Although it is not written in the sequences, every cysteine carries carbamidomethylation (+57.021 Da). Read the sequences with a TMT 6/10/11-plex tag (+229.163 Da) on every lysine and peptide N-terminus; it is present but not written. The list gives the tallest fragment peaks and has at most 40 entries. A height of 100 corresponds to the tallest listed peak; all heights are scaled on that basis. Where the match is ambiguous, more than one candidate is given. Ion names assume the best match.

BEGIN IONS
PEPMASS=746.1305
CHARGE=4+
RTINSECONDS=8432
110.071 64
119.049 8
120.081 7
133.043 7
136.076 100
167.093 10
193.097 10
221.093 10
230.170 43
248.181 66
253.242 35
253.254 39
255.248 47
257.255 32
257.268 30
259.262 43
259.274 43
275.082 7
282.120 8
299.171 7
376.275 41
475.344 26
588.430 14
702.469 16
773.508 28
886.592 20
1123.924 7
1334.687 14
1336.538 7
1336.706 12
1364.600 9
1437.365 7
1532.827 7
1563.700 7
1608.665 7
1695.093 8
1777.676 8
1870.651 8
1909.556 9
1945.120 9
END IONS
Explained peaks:
ion	m/z
imm Y	136.076
imm H	110.071
intact tag	230.170
y1	376.275
y5	773.508
y2	475.344
y6	886.592
y4	702.469
y3	588.430
LAN internal	299.171
imm C(cam)	133.043
imm F	120.081
Possible peptides:
1. YGTCNNFASDWQDGHLLANLVK (fairly high, 90%)
Modifications: only the fixed ones
Chemical formula: C127[13C]8H203N33[15N]2O39S
Mass error: +0.7 ppm
Intensity explained: 42%
Protein match: Filamin (MGAL_10B000650, A0A8B6DL76)
Residues: 256-277
Taxon: Mytilus galloprovincialis

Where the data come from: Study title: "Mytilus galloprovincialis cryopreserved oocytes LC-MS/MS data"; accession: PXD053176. organism=Mytilus galloprovincialis. Experimental condition: material: oocytes; multiplexed conditions: seawater control, DMSO 1.5 M, ethylene glycol 1.5 M, each cryoprotectant with flash freezing or monitored slow freezing; fraction: 6. The sample was digested using trypsin. These spectra were measured on LTQ Orbitrap Elite.